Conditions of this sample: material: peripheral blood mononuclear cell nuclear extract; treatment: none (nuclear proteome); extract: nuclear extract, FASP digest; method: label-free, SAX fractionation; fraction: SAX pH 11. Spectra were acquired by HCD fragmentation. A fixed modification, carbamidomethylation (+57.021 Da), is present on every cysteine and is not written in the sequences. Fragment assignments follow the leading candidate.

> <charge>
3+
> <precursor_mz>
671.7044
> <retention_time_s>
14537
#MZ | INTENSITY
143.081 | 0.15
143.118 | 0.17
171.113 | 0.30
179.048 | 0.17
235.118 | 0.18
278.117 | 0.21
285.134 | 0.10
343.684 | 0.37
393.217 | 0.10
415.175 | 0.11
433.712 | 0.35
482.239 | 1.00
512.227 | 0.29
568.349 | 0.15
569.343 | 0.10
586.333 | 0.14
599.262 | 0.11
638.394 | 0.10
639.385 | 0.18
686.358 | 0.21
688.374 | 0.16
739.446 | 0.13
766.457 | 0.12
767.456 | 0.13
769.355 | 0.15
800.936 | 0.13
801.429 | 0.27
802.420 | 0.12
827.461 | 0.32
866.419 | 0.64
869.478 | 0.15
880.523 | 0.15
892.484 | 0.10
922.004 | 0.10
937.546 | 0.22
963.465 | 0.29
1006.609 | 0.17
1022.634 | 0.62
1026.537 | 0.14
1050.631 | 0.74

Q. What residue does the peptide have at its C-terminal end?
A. Cysteine, i.e. C.

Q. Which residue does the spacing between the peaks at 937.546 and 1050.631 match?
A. Here the gap is 113.085, a match for leucine or isoleucine (L/I) with its residue mass of 113.084.

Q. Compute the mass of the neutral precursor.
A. Neutral mass = 3 × (m/z − 1.00728) = 2012.091 Da.

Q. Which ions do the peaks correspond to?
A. 179.05 [y1+ +C], 278.12 [y2+ +V], 415.18 [y3+ +H], 512.23 [y4+ +P], 599.26 [y5+ +S], 866.42 [y8+ +PGI], 433.71 [y8++], 963.47 [y9+ +P], 482.24 [y9++], 800.94 [y15++], 922.00 [y17++ +LE], 171.11 [b2+ +VA], 739.45 [b7+], 937.55 [b9+ +PT], 1050.63 [b10+ +I], 143.12 [a2+], 1022.63 [a10+], 235.12 [int. PH]

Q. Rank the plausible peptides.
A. {"VALEGLRPTIPPGISPHVC": "near certain"}

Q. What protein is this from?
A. Scaffold protein ILK (ILK, Q13418), residues 404 to 422.

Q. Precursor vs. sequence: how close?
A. Error +1.8 ppm vs. calculated m/z 671.7032.

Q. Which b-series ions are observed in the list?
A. b2, b7, b9 and b10.

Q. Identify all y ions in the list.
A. y1, y2, y3, y4, y5, y8, y9, y15 and y17.